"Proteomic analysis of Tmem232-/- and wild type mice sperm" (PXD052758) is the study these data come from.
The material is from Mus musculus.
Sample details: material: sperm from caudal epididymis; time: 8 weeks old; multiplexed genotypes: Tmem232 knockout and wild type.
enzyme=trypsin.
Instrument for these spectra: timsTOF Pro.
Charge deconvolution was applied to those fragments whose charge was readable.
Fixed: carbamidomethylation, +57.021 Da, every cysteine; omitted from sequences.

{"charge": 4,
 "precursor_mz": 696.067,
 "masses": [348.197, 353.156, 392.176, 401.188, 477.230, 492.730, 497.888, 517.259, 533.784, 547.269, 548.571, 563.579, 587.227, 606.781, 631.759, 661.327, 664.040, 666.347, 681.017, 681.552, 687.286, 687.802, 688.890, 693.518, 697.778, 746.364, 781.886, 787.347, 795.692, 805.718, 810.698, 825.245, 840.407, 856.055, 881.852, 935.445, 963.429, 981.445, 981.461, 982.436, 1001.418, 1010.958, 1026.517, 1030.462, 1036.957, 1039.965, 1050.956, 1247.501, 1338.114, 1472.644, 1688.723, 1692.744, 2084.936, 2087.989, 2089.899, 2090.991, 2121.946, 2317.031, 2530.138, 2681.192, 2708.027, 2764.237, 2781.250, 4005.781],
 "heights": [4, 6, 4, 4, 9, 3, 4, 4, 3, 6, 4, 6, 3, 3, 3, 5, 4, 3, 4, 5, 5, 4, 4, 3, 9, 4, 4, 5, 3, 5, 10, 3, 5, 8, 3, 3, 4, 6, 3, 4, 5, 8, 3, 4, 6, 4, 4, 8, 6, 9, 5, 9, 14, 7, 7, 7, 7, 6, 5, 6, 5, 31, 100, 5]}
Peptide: TNHIGHTGYLNTVTVSPDGSLCASGGK, carrying a calcium ion in place of two protons (+37.947 Da) at an undetermined site - about even, 40%
Measured neutral mass: 2780.239 Da
Assigned peaks:
- 353.16: b3
- 401.19: b8-NH3^2
- 587.23: y12^2
- 687.29: y14^2
- 746.36: b14-H2O^2
- 787.35: y16^2
- 856.06: y25^3
- 963.43: b9-H2O
- 981.46: b9
- 982.44: y19^2
- 1010.96: y20^2
- 1036.96: b20-NH3^2
- 1472.64: y15
- 2089.90: b20
- 2121.95: y21
- 2781.25: parent